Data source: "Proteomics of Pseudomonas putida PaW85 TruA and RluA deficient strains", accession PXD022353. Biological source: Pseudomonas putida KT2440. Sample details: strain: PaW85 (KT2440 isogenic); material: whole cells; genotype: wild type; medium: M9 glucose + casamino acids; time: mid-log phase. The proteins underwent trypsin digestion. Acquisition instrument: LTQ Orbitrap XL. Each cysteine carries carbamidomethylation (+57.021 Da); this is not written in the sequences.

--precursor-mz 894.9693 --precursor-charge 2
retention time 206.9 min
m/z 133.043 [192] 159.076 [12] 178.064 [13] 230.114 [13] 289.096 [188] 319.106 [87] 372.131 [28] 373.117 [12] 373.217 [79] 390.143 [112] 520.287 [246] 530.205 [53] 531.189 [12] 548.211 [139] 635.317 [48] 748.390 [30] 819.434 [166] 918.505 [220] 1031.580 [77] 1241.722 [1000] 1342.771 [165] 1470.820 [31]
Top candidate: SACQTPLIVALDFPTR
Match confidence: weak
Competing matches: SACQTPIIVALDFPTR (weak)
The sequence fits with Ile and with Leu.
Peak identities for the first candidate:
m/z 133.043 [192][Imm-C(cam)] 159.076 [12][b2] 178.064 [13][?] 230.114 [13][QT internal] 289.096 [188][CQ internal] 319.106 [87][b3] 372.131 [28][CQT-H2O internal] 373.117 [12][?] 373.217 [79][y3] 390.143 [112][CQT internal] 520.287 [246][y4] 530.205 [53][b5-H2O] 531.189 [12][b5-NH3] 548.211 [139][b5] 635.317 [48][y5] 748.390 [30][y6] 819.434 [166][y7] 918.505 [220][y8] 1031.580 [77][y9] 1241.722 [1000][y11] 1342.771 [165][y12] 1470.820 [31][y13]